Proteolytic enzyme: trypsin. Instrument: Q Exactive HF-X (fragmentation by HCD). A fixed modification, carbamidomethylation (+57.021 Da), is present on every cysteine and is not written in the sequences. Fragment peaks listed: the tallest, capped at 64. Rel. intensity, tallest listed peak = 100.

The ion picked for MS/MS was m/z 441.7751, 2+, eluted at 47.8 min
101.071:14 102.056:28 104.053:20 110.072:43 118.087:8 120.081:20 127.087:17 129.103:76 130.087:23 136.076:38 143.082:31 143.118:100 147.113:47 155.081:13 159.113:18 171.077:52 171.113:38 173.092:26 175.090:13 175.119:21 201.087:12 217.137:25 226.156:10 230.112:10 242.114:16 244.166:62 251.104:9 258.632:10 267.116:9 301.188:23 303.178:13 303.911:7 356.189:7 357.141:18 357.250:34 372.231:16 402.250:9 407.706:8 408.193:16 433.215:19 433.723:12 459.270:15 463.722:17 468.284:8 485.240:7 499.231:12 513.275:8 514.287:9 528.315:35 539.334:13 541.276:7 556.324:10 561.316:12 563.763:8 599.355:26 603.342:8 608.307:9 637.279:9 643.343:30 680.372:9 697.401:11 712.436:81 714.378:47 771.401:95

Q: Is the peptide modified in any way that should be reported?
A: No, there is none to report.

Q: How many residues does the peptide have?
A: 8 residues.

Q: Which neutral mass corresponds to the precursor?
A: 881.536 Da, obtained as 2 × (m/z − 1.00728).

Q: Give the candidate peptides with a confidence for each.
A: AVLNQPLK
Conf.: 0.95

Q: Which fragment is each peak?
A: 101.071: immonium Q; 129.103: y1-H2O; 130.087: y1-NH3; 143.118: a2; 147.113: y1; 171.113: b2; 357.250: y3; 468.284: y4-NH3; 599.355: y5; 712.436: y6

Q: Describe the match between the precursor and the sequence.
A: m/z calculated: 441.7740. Resulting error: +2.5 ppm.

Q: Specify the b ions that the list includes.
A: b2.

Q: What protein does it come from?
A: SEC24 homolog D, COPII coat complex component (Sec24d, Q6NXL1), residues 796 to 803.

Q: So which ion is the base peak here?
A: m/z 143.118 represents a2, namely the first 2 residues (AV), charge 1+, minus CO.